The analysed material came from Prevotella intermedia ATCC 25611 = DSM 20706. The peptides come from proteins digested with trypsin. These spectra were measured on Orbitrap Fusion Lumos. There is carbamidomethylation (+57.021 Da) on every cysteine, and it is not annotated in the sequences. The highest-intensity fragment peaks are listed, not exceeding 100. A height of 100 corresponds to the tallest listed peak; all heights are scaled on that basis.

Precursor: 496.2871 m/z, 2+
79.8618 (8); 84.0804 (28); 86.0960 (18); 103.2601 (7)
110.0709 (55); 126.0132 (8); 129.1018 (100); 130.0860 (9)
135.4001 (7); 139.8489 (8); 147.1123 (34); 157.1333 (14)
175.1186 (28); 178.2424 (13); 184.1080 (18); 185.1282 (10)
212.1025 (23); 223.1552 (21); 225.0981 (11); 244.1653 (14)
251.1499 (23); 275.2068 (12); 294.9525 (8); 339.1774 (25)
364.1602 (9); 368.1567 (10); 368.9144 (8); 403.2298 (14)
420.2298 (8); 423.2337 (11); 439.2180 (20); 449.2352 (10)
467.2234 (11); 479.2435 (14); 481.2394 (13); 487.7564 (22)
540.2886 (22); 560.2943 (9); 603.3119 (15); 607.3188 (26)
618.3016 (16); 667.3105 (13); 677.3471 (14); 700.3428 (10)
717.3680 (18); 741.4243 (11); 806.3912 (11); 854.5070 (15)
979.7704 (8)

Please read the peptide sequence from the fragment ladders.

In neutral form, the 2+ precursor at m/z 496.2871 has a mass of 990.560 Da.

y ladder as read from the C-terminus, with water plus a proton (19.018) as the base:
y1 147.1123: +128.0945 = K
y2 275.2068: +128.0945 = K
y 741.4243: +466.2175 = a gap, left open
y 854.5070: +113.0827 = L/I
Remaining mass between the last y ion and MH+: 137.06 = H

Series: b; read from: N-terminus; start: a proton (1.007):
b2 251.1499: +250.1426 = a mass that would fit H + L/I
b4 481.2394: +230.0895 = a mass that would fit E + T, or M + V
b5 618.3016: +137.0622 = H
b6 717.3680: +99.0664 = V
Delta (MH+ - H2O - last b): 256.19 = perhaps K + K

So far the sequence reads HL[230.0895]HVKK, with masses in place of the unread parts. L stands for leucine or isoleucine, which have the same mass.

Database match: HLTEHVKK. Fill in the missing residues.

230.0895 = TE (calculated 230.090)
Calculated mass 990.561 Da; observed 990.560 Da.

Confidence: very strong, 99%
Assigned peaks:
  84.08 Imm-K-NH3
  86.10 Imm-L/I
  110.07 Imm-H
  129.10 y1-H2O
  130.09 y1-NH3
  147.11 y1
  223.16 a2
  251.15 b2
  275.21 y2
  368.16 int. TEH
  423.23 b7++
  467.22 int. TEHV
  481.24 b4
  618.30 b5
  717.37 b6
  741.42 y6
  854.51 y7
Apparently also in the isolation window: LAEHHVER, charge 2, m/z 495.76; its peaks: y1 175.12, b2 185.13, y3 403.23, y4 540.29, y5 677.35, y6 806.39